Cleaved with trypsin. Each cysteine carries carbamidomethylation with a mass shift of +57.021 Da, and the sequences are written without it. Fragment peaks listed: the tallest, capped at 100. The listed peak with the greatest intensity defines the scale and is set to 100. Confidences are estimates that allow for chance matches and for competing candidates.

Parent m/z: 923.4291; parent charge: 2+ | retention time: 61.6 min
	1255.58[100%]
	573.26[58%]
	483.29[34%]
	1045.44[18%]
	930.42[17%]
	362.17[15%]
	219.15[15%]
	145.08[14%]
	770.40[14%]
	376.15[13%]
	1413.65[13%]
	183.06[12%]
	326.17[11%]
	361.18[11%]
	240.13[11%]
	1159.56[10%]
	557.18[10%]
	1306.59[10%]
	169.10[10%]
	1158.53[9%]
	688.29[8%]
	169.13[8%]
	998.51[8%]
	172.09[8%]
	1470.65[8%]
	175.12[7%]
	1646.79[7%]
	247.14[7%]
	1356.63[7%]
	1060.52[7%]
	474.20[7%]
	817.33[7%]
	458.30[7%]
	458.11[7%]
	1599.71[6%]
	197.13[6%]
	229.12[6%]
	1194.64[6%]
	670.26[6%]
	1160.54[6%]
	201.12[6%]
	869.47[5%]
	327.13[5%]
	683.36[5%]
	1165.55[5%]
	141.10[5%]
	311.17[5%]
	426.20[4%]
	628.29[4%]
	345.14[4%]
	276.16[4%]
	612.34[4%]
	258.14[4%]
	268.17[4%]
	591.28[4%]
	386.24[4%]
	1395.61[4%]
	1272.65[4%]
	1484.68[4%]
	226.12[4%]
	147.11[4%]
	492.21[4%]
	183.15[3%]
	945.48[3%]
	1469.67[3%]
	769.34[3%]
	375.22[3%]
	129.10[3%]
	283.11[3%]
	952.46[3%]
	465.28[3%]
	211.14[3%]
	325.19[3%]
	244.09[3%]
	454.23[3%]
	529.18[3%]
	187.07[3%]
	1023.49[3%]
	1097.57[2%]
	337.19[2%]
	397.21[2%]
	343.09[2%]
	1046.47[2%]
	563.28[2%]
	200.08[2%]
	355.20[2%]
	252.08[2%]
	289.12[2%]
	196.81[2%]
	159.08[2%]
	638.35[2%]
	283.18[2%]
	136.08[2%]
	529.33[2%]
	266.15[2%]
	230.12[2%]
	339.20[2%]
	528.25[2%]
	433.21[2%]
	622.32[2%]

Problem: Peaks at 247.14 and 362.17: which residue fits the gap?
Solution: The gap is 115.03, which matches aspartate (D), residue mass 115.03.

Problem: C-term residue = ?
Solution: That is arginine (R).

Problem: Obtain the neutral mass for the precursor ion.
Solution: A neutral mass of 1844.844 Da follows from (m/z − 1.00728) × 2.

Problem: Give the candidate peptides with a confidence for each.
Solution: FVDAGTPIDLEDPDADR
Est. probability: 0.99

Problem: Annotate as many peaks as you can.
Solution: [(1255.58, "y(11)"), (573.26, "y(5)"), (1045.44, "y(9)"), (930.42, "y(8)"), (362.17, "b(3)"), (219.15, "a(2)"), (1413.65, "y(13)"), (326.17, "int PID"), (361.18, "y(3)"), (1158.53, "y(10)"), (688.29, "y(6)"), (175.12, "y(1)"), (247.14, "b(2)"), (1356.63, "y(12)"), (817.33, "y(7)"), (1599.71, "y(15)"), (229.12, "int ID"), (201.12, "int ID-CO"), (628.29, "y(11)²⁺"), (345.14, "int DAGT"), (591.28, "b(6)"), (1484.68, "y(14)"), (183.15, "int PI-CO"), (211.14, "int PI"), (244.09, "int DAG"), (187.07, "int DA"), (563.28, "a(6)"), (159.08, "int GT"), (433.21, "b(4)")]

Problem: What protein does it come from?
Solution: Histone acetyltransferase type B catalytic subunit (SMACR_08892, A0A8S9A613), residues 161 to 177.

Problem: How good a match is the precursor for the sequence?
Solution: The m/z should be 923.4287 in theory, so the error is +0.4 ppm.